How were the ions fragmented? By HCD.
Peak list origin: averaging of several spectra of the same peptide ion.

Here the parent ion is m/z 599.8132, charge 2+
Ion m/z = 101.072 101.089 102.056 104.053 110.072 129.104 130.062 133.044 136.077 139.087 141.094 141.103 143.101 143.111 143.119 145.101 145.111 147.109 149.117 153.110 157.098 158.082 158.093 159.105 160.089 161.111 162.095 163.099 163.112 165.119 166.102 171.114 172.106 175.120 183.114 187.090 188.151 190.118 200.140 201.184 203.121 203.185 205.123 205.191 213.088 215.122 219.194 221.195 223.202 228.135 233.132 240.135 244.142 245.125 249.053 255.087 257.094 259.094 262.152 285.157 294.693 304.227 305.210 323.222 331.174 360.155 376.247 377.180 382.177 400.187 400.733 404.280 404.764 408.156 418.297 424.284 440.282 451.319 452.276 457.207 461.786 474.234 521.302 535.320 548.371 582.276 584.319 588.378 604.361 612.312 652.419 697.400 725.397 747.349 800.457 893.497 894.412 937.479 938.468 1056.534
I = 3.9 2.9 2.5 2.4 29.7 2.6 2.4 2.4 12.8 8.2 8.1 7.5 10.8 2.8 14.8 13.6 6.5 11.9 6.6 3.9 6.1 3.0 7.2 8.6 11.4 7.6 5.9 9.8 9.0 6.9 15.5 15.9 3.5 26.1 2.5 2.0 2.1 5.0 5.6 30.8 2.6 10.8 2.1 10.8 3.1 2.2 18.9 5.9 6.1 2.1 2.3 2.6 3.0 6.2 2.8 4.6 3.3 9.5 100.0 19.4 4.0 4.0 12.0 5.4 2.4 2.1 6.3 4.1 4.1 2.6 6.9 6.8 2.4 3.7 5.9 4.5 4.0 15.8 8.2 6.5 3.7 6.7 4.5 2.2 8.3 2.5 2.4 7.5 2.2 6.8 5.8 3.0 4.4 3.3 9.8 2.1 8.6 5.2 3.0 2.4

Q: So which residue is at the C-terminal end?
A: It is arginine (R).

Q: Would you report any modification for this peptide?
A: Yes, this peptide carries an iTRAQ 8-plex tag on the N-terminus, carbamidomethylation on C2 and deamidation on N5.

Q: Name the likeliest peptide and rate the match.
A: (itraq8)-FC(cam)LPN(deam)SR
Est. probability: 0.99
Lower-ranked matches: -

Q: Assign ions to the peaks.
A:
  262.152 y2
  175.120 y1
  285.157 y5-H2O 2+
  305.210 whole tag
  158.093 y1-NH3
  612.312 b2
  474.234 y4
  457.207 y4-NH3
  245.125 y2-NH3
  937.479 b5
  424.284 a1
  725.397 b3
  377.180 y3
  747.349 y6
  697.400 a3
  244.142 y2-H2O
  938.468 b5 M+1
  133.044 imm(C(cam))
  584.319 a2
  360.155 y3-NH3

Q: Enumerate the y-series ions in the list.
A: y1, y2, y3, y4 and y6.

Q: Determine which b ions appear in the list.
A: b2, b3 and b5.

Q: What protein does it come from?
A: ATP-dependent Clp protease proteolytic subunit (clpP, P0A6G7), residues 126 to 132.

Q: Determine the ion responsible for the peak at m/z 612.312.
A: The peak at m/z 612.312 belongs to b2, i.e. the first 2 residues (FC), charge 1+.